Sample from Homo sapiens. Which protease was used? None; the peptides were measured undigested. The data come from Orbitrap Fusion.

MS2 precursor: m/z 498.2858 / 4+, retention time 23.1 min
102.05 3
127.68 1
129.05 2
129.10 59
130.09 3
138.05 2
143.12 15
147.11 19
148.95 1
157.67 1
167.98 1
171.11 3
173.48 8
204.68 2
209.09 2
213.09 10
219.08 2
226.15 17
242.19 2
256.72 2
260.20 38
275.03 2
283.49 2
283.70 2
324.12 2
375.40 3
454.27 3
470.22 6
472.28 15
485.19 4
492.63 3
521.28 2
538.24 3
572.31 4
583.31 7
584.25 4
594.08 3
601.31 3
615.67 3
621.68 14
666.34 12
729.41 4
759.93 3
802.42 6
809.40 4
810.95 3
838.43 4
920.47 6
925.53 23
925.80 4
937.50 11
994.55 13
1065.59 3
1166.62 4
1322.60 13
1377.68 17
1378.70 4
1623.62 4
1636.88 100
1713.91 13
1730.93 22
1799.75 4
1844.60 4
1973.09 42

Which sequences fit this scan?
#1 KPKPEEEVKPVKEPDIK - 99%

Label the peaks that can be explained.
1636.88 is y14; 129.10 is y1-H2O; 260.20 is y2; 925.53 is y8; 1730.93 is b15; 147.11 is y1; 226.15 is b2; 472.28 is y4; 1713.91 is b15-NH3; 666.34 is internal PVKEPD; 937.50 is b8; 213.09 is internal PD; 583.31 is y5-H2O; 470.22 is internal KEPD; 920.47 is b8-NH3; 485.19 is internal PEEE; 729.41 is y6; 584.25 is internal PEEEV; 838.43 is b7; 454.27 is y4-H2O; 759.93 is b13++; 130.09 is y1-NH3; 601.31 is y5; 1065.59 is b9; 102.05 is immonium E; 242.19 is y2-H2O

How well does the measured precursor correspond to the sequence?
Error in ppm: -0.3 (calculated m/z 498.2859).

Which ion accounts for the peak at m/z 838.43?
m/z: 838.43 | Ion: b7 | Description: the first 7 residues (KPKPEEE), charge 1+